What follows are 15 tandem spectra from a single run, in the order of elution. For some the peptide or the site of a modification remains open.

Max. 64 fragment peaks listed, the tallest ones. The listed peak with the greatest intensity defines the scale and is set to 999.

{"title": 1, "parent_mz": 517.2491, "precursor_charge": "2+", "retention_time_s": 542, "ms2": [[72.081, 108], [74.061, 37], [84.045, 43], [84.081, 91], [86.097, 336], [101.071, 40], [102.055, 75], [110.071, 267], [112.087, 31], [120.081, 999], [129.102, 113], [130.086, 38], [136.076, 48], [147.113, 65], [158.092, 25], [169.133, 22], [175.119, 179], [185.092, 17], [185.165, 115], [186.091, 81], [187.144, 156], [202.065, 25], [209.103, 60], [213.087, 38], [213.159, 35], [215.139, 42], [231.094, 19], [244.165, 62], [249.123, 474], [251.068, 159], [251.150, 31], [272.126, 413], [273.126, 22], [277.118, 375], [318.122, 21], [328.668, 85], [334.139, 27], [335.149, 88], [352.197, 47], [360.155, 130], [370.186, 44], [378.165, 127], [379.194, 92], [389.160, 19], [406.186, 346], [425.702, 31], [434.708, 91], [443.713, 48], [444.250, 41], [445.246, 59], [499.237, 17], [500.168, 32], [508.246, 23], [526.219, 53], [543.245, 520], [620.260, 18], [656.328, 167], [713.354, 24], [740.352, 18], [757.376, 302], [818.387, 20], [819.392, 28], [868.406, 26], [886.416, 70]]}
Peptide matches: {"FETLHAC[Carbamidomethyl]R": "secure, 99%"}
Modifications: carbamidomethylation on C7 | Mass error: +2.5 ppm | Cleavages seen: 7 of 7 | Observed mass: 1032.484 Da
Assigned peaks: imm F 120.08, y4 543.25, a2 249.12, y4++ 272.13, b2 277.12, y3 406.19, imm L/I 86.10, y6 757.38, imm H 110.07, y1 175.12, y5 656.33, internal TL-CO 187.14, b3-H2O 360.16, b3 378.17, y6++ 379.19, y7-H2O++ 434.71, y2 335.15, y5++ 328.67, imm E 102.06, y7 886.42, internal HA 209.10, y4-NH3 526.22, y7++ 443.71, internal TLH 352.20, y6-H2O++ 370.19, imm E-H2O 84.05, internal TL 215.14, imm T 74.06, imm R-NH3 112.09, internal LH 251.15, y7-H2O 868.41, y1-NH3 158.09, precursor-H2O++ 508.25, y2-NH3 318.12, y3-NH3 389.16, y6-NH3 740.35

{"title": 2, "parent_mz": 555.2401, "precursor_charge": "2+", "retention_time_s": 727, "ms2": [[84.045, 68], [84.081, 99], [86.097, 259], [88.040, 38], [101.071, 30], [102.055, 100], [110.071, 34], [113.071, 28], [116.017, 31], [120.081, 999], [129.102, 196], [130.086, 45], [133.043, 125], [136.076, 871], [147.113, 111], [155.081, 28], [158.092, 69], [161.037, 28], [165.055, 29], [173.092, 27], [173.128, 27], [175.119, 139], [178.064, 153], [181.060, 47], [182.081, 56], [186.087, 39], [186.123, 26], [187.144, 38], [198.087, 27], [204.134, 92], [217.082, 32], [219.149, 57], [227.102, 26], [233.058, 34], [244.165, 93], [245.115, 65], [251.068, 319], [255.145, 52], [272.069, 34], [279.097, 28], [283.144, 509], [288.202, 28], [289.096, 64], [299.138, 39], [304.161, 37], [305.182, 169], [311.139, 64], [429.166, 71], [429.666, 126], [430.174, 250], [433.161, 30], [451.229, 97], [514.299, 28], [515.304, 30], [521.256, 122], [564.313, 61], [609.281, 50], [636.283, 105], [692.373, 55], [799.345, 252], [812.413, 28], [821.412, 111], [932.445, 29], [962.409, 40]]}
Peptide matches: {"FYYDSETGK": "probable, 90%"}
Modifications: none | Mass error: -5.1 ppm | Cleavages seen: 7 of 8 | Observed mass: 1108.466 Da
Assigned peaks: imm F 120.08, imm Y 136.08, a2 283.14, y7 799.35, y1-H2O 129.10, y3 305.18, y5 521.26, y1 147.11, y6 636.28, imm E 102.06, imm K-NH3 84.08, y2 204.13, imm E-H2O 84.05, b2 311.14, y1-NH3 130.09, y8 962.41, imm D 88.04, internal SE 217.08, internal YD 279.10, y2-H2O 186.12

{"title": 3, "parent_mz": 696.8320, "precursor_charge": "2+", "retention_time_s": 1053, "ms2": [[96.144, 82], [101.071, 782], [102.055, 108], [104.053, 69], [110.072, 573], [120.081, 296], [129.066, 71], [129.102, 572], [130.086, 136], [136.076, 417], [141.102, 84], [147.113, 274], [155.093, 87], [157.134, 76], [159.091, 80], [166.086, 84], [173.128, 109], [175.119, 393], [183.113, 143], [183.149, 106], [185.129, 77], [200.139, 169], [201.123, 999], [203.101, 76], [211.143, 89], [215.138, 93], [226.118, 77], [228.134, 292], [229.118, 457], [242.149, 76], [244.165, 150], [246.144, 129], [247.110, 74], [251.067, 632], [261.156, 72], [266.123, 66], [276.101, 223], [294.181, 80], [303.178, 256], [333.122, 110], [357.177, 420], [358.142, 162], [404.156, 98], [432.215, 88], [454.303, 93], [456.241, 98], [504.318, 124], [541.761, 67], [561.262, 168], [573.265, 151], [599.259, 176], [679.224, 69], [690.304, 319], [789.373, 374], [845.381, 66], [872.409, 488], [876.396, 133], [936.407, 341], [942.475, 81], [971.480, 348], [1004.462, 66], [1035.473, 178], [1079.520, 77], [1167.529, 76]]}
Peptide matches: {"DLQVM[Oxidation]VEEEQR selected as M+1": "secure, 99%"}
Modifications: oxidation on M5 | Cleavages seen: 9 of 10 | Observed mass: 1391.649 Da (M+1 peak)
Assigned peaks: a2 201.12, imm Q 101.07, y7-CH4SO 872.41, b2 229.12, b3 357.18, y1 175.12, y6 789.37, y8-CH4SO 971.48, y7 936.41, y5 690.30, y2 303.18, y8 1035.47, y4 561.26, y9-H2O++ 573.27, imm E 102.06, b4 456.24, y3 432.22, imm M 104.05

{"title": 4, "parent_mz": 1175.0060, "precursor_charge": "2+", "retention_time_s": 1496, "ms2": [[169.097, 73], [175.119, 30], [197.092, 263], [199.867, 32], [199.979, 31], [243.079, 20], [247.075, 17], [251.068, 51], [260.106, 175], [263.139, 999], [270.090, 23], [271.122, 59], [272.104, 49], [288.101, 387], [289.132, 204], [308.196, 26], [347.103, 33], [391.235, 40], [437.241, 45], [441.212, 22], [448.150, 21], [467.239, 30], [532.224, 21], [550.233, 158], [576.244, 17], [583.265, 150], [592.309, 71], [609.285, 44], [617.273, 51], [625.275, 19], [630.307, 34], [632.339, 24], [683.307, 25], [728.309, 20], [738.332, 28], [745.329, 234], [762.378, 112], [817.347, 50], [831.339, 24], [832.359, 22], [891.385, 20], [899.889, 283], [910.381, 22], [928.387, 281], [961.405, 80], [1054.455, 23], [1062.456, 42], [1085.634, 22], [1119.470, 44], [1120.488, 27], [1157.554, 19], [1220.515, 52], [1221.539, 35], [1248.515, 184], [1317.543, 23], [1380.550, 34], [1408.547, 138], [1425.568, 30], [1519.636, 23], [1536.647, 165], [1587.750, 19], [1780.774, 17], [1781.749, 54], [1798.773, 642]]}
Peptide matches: {"RFYYDSETGEC[Carbamidomethyl]KPFIYGGC[Carbamidomethyl]": "secure, 99%"}
Modifications: carbamidomethylation on C11 and carbamidomethylation on C19 | Mass error: +4.1 ppm | Cleavages seen: 12 of 18 | Observed mass: 2347.997 Da
Assigned peaks: b5 745.33, b10 1248.52, b12 1536.65, b11 1408.55, b7 961.41, a10 1220.52, b13++ 817.35, b9 1119.47, b8 1062.46, b4 630.31, a11 1380.55, b3 467.24, b12-NH3 1519.64, b6 832.36, b5-NH3 728.31, b14 1780.77

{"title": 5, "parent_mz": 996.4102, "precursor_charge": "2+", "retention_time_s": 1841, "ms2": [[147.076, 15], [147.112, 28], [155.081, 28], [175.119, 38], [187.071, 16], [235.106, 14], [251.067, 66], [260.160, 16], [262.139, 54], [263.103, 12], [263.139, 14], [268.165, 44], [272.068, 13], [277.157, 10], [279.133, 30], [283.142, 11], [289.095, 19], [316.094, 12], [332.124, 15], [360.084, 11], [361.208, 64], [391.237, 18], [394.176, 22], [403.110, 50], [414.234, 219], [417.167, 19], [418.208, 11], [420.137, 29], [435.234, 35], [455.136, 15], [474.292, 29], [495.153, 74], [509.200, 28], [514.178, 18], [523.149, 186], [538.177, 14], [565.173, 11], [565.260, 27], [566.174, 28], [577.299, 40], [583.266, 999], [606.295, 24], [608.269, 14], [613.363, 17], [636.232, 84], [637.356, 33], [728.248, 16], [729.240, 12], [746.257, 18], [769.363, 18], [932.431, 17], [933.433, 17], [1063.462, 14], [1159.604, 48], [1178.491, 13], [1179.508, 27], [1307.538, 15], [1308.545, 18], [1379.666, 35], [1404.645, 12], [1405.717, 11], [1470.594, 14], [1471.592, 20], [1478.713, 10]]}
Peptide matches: {"ADQGM[Oxidation]YEDMYYGNPYR selected as M+3": "probable, 90%"}
Modifications: oxidation on M5 | Cleavages seen: 10 of 15 | Observed mass: 1990.806 Da (M+3 peak)
Assigned peaks: y1 175.12, y3 435.23, y5 606.30, y11 13C 1471.59, y6 769.36, y10 13C 1308.55, y7 13C 933.43, y7 932.43, b2 187.07, y10 1307.54, y8 1063.46, y11 1470.59, y9 1178.49, y3-NH3 418.21

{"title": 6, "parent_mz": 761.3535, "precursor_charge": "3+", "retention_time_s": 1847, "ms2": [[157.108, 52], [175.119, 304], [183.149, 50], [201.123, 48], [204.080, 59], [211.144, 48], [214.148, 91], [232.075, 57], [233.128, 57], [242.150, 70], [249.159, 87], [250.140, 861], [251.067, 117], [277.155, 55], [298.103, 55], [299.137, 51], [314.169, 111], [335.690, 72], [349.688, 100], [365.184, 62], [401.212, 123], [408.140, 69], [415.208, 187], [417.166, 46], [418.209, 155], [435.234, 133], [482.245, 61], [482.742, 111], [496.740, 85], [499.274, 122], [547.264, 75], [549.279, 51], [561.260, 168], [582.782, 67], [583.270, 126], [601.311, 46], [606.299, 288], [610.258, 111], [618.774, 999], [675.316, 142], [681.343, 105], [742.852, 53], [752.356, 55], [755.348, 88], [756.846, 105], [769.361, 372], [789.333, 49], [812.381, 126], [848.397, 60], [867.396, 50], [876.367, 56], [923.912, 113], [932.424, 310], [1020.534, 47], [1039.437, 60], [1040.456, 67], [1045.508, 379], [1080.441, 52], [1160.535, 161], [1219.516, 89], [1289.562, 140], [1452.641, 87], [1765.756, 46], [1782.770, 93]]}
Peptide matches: {"RRADQAMYEDLYYGNPYR selected as M+1": "secure, 99%"}
Modifications: none | Cleavages seen: 14 of 17 | Observed mass: 2281.039 Da (M+1 peak)
Assigned peaks: b10++ 618.77, b4++ 250.14, y8 1045.51, y6 769.36, y7 932.42, y1 175.12, y5 606.30, b7++ 415.21, b9++ 561.26, y9 1160.54, y3-NH3 418.21, b11++ 675.32, y3 435.23, b7-NH3 812.38, b4 499.27, b15++ 923.91, b5++ 314.17, b10-NH3++ 610.26, b6-NH3 681.34, b12++ 756.85, b6++ 349.69, y14 1782.77, b10-NH3 1219.52, precursor-NH3+++ 755.35, internal LY-CO 249.16, y11 1452.64, b8++ 496.74, internal YED 408.14, b4-NH3 482.25, internal LY 277.16, b2++ 157.11, y4 549.28, y14-NH3 1765.76

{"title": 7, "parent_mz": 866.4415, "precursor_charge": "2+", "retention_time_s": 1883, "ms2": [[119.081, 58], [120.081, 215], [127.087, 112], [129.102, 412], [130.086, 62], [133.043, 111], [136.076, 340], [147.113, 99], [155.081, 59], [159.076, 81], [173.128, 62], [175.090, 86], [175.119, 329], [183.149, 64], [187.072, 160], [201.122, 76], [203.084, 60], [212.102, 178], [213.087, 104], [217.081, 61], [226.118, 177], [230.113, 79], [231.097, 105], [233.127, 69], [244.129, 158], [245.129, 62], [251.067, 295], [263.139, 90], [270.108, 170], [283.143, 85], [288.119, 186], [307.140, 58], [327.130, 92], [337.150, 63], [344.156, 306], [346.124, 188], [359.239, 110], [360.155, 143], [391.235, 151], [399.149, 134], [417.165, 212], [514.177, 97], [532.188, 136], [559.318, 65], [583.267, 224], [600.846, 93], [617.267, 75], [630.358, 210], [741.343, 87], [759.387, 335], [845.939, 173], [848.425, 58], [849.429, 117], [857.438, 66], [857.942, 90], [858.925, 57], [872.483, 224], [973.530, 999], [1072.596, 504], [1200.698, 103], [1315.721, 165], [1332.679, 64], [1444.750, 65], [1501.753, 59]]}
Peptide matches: {"DATEDKVTVE[Methyl]AAEAIR": "favoured, 75%"}
Observed mass: 1730.868 Da
Assigned peaks: y9 973.53, y10 1072.60, y1 175.12, y8 872.48, b4 417.17, y6 630.36, internal TED 346.12, b3 288.12, b3-H2O 270.11, y12 1315.72, b2 187.07, internal DK 244.13, b5 532.19, b4-H2O 399.15, y3 359.24, internal TE 231.10, internal TE-H2O 213.09, y11 1200.70, b5-H2O 514.18, y11++ 600.85, precursor-H2O++ 13C 857.94, b7-H2O 741.34, a2 159.08, internal VT 201.12, precursor-H2O++ 857.44, y13 1444.75, y5 559.32, internal VT-CO 173.13

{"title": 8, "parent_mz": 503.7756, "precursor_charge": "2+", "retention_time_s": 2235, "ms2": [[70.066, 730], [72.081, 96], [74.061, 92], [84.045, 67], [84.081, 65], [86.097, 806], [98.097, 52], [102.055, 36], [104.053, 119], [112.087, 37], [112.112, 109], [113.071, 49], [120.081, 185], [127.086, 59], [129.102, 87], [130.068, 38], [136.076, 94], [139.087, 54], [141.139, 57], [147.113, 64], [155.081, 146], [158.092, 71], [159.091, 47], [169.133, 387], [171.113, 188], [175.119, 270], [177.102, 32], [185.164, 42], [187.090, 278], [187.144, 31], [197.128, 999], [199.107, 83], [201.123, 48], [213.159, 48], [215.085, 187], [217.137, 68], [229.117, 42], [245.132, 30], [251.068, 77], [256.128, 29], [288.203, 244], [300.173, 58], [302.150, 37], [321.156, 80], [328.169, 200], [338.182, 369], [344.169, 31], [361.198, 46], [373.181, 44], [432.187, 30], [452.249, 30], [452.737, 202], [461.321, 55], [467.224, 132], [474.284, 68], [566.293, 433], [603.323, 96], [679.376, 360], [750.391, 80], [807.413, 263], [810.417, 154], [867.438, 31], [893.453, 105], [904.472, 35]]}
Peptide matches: {"[Delta:H(2)C(2)]-LGMIVEYR": "probable, 85%"}
Modifications: an acetaldehyde adduct on the N-terminus | Mass error: +4.9 ppm | Cleavages seen: 7 of 7 | Observed mass: 1005.537 Da
Assigned peaks: b2 197.13, imm L/I 86.10, y4 566.29, a2 169.13, y2 338.18, y5 679.38, y1 175.12, b3 328.17, y6 810.42, y3 467.22, imm M 104.05, a1 112.11, imm V 72.08, imm Y 136.08, y2-NH3 321.16, y1-NH3 158.09, internal MI-CO 217.14, imm E-H2O 84.05, a3 300.17, internal VE-CO 201.12, internal IV 213.16, internal IV-CO 185.16, internal VE 229.12, imm R-NH3 112.09, internal GMI 302.15, imm E 102.06, y7 867.44, internal MI 245.13

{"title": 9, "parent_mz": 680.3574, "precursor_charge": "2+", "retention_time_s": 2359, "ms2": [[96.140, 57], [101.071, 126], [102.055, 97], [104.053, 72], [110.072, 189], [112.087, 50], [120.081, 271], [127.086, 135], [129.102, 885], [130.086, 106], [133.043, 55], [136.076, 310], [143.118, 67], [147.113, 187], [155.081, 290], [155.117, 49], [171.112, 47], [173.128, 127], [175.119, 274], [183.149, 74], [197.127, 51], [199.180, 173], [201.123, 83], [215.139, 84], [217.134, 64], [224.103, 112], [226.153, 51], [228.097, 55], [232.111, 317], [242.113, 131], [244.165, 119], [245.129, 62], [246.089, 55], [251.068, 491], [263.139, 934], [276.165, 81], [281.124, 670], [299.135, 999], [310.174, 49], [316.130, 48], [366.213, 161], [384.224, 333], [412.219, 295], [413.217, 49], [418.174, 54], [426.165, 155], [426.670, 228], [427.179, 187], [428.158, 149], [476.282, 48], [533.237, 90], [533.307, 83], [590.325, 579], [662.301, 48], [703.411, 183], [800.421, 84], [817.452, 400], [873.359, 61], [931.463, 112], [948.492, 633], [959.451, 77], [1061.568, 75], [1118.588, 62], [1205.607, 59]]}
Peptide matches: {"[Delta:H(2)C(2)]-AGSGIMNLGGSLTR": "probable, 90%"}
Modifications: an acetaldehyde adduct on the N-terminus | Mass error: +1.9 ppm | Cleavages seen: 11 of 13 | Observed mass: 1358.700 Da
Assigned peaks: b4 299.14, b4-H2O 281.12, y9 948.49, y6 590.33, y8 817.45, a5 384.22, b5 412.22, b2 155.08, y1 175.12, y7 703.41, a2 127.09, b3 242.11, internal SL-CO 173.13, y9-NH3 931.46, b3-H2O 224.10, internal LT 215.14, y8-NH3 800.42, y5 533.31, internal SL 201.12, y2 276.17, y10 1061.57, imm M 104.05, internal GI-CO 143.12, internal IM 245.13, y11 1118.59, internal MN 246.09, internal LT-H2O 197.13, imm R-NH3 112.09, y4 476.28, internal GI 171.11

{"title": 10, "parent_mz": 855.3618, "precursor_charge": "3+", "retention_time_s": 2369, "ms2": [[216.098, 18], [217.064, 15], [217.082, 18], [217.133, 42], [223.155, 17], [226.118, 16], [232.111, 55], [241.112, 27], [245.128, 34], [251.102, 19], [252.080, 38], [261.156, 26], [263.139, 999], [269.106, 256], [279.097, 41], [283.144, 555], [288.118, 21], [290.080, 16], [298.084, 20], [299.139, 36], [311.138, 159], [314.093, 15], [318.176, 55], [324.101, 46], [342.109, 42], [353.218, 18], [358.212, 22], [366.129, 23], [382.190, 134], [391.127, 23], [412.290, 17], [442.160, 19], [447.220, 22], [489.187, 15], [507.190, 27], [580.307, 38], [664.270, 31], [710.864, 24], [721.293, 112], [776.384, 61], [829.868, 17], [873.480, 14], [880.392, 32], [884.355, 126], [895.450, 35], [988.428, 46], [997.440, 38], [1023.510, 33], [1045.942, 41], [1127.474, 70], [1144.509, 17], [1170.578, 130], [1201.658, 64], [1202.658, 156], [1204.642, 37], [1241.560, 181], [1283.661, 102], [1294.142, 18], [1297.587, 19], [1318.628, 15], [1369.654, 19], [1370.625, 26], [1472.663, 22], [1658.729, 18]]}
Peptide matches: {"FYYDSETGKC[Carbamidomethyl]TPFIYGGC[Carbamidomethyl]GGNGN": "uncertain, 50%"}
Observed mass: 2563.064 Da
Assigned peaks: a2 283.14, b2 311.14, y21++ 1127.47, y19++ 988.43, y20++ 1045.94, y17++ 880.39, y16 1658.73, y16++ 829.87

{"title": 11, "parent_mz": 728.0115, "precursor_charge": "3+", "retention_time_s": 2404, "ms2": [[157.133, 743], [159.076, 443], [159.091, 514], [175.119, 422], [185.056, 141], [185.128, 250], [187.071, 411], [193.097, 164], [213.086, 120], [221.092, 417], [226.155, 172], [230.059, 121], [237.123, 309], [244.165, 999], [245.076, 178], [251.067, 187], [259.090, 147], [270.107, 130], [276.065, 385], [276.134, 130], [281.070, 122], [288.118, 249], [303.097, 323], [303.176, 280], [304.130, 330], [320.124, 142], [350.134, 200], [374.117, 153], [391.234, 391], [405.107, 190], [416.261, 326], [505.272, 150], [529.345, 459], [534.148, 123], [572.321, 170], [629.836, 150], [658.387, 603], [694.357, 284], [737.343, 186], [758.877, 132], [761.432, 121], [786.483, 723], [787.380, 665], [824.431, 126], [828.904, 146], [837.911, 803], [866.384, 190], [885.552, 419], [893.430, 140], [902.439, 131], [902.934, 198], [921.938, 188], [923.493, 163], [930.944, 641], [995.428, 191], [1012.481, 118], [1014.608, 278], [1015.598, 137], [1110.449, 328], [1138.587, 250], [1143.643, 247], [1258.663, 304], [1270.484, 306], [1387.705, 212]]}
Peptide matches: not identified
Observed mass: 2181.013 Da

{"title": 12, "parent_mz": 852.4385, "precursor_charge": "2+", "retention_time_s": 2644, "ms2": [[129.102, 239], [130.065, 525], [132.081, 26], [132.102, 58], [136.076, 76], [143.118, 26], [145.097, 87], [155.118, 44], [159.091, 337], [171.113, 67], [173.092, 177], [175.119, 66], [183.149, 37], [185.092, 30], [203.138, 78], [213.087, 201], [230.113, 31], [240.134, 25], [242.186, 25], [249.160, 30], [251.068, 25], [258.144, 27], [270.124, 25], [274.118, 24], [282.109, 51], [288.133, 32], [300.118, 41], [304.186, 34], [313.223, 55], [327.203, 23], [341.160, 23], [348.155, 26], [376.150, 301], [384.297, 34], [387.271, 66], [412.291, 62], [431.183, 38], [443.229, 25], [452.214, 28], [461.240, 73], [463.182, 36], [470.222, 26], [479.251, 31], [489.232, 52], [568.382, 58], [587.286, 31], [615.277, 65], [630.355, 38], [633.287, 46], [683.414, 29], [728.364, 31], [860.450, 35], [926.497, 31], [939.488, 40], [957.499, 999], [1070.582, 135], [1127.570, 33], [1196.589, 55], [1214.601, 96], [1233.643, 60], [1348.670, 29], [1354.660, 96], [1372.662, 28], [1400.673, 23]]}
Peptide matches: {"KIAVGVDNESGGSWTAL": "secure, 99%"}
Modifications: none | Mass error: +5.8 ppm | Cleavages seen: 11 of 16 | Observed mass: 1702.862 Da
Assigned peaks: imm W 159.09, b13 1214.60, y2 203.14, b4 412.29, y1 132.10, b6 568.38, b3 313.22, b13-H2O 1196.59, y3 304.19, a4 384.30, b12 1127.57, b9 926.50, b7 683.41, b2 242.19, b14 1400.67
Probably co-isolated: LGSPDYIPTEQDVLR (2+), giving b2 171.11, y1 175.12, b3 258.14, y3 387.27, b5 470.22, y5 630.36, b6 633.29, y7 860.45, y8 957.50, y9 1070.58, y10 1233.64, y11 1348.67

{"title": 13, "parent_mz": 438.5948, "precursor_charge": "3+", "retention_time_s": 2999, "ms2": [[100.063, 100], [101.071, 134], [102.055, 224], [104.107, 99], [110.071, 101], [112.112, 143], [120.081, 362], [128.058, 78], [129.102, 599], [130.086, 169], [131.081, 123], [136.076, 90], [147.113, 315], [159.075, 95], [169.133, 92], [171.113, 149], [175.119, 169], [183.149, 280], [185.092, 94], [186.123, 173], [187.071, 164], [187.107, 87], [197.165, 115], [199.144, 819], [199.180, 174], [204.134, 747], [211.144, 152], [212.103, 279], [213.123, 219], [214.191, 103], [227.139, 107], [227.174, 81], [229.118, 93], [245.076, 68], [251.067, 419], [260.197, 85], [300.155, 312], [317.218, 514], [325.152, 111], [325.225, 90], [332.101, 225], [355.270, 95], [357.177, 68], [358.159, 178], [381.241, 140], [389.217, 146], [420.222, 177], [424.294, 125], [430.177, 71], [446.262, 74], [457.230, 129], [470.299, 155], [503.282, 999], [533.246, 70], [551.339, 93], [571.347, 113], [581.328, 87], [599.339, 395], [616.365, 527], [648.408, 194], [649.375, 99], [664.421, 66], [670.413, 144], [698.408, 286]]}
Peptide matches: {"KILDEVLGELGK": "secure, 99%"}
Modifications: none | Mass error: +1.8 ppm | Cleavages seen: 9 of 11 | Observed mass: 1312.763 Da
Assigned peaks: y5 503.28, y2 204.13, y1-H2O 129.10, y6 616.37, y3 317.22, b5 599.34, y1 147.11, internal LGE 300.16, b6 698.41, imm E 102.06, internal LDE 358.16, y2-H2O 186.12, y1-NH3 130.09, b4 470.30, a6 670.41, internal LDEV 457.23, a5 571.35, b4-NH3++ 227.14, a2 214.19, b3 355.27, b3-H2O++ 169.13, b5-H2O 581.33, y2-NH3 187.11, y4 446.26, internal GELG 357.18

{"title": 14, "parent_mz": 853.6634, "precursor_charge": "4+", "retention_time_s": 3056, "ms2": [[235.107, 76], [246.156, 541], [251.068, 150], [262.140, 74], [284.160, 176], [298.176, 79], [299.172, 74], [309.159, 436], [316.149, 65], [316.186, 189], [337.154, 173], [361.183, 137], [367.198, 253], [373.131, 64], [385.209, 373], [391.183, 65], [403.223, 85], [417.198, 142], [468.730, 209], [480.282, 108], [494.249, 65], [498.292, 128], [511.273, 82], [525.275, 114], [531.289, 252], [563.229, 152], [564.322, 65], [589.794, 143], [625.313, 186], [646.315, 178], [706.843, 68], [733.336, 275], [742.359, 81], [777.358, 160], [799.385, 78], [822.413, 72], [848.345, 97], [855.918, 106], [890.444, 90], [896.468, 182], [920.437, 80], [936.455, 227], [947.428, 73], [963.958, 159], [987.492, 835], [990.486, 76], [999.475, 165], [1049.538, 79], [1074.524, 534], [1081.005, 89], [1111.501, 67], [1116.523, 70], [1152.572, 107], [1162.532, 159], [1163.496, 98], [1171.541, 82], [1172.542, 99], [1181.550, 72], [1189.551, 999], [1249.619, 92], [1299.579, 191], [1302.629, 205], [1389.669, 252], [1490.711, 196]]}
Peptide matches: {"KHQAVEENIEAYASEINALHSQVDGLGDEDK selected as M+2": "secure, 99%"}
Modifications: none | Cleavages seen: 20 of 30 | Observed mass: 3410.624 Da (M+2 peak)
Assigned peaks: internal VDGL 385.21, y7 733.34, b8 936.46, b8++ 468.73, y12 1299.58, b11++ 625.31, b18++ 999.48, b14-NH3++ 777.36, y11 1162.53, b17++ 963.96, y5 563.23, b10++ 589.79, b9++ 525.28, y16++ 855.92, y22-NH3++ 1172.54, b11 1249.62, y20++ 1081.01, b13++ 742.36, y17++ 920.44, b9 1049.54, y15++ 799.39, b18-H2O++ 990.49, internal QAV 299.17, y2 262.14, y9 947.43, b7 822.41, y21++ 1116.52, b12++ 706.84, y3 391.18, b5 564.32

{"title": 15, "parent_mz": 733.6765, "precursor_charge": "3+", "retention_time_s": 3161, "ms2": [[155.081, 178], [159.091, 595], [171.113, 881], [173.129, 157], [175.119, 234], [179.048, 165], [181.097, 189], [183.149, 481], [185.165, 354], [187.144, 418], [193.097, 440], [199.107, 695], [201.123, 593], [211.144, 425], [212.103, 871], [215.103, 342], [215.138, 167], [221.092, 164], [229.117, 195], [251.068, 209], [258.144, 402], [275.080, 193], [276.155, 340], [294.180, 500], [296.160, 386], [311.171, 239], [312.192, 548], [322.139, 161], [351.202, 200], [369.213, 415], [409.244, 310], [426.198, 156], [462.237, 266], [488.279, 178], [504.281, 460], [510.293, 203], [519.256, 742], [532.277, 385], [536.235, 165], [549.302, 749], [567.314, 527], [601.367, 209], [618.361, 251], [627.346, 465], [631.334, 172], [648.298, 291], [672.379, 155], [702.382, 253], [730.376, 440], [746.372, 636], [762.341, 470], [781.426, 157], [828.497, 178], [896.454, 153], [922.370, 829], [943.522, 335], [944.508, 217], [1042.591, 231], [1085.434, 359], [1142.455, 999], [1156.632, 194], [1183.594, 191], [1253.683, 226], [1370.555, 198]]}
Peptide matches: {"[Delta:H(2)C(2)]-TAPLTGYVDLGYC[Carbamidomethyl]NEGWEK": "probable, 90%"}
Modifications: an acetaldehyde adduct on the N-terminus and carbamidomethylation on C13 | Mass error: +3.9 ppm | Cleavages seen: 15 of 18 | Observed mass: 2198.008 Da
Assigned peaks: y9 1142.46, a2 171.11, y7 922.37, b6-H2O 549.30, y4 519.26, b2 199.11, imm W 159.09, internal DL-CO 201.12, internal PLT 312.19, b6 567.31, internal PLT-H2O 294.18, internal PL-CO 183.15, y6 762.34, internal GY-CO 193.10, b7 730.38, internal PL 211.14, internal LT-CO 187.14, internal PLTG 369.21, y2-H2O 258.14, b3 296.16, internal PLTGY 532.28, y8 1085.43, internal VD 215.10, y2 276.16, b4 409.24, y5 648.30, y3 462.24, a7 702.38, b5 510.29, y11 1370.56, internal DL 229.12, internal C[Carbamidomethyl]N 275.08, b2-H2O 181.10, internal LT 215.14, internal GY 221.09, internal TGY 322.14

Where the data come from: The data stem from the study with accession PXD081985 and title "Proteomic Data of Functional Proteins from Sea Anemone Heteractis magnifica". Sample conditions: organism: Heteractis magnifica; material: tentacle tissue. Proteins were digested with trypsin. The measurements used Q Exactive as the mass spectrometer and HCD for fragmentation.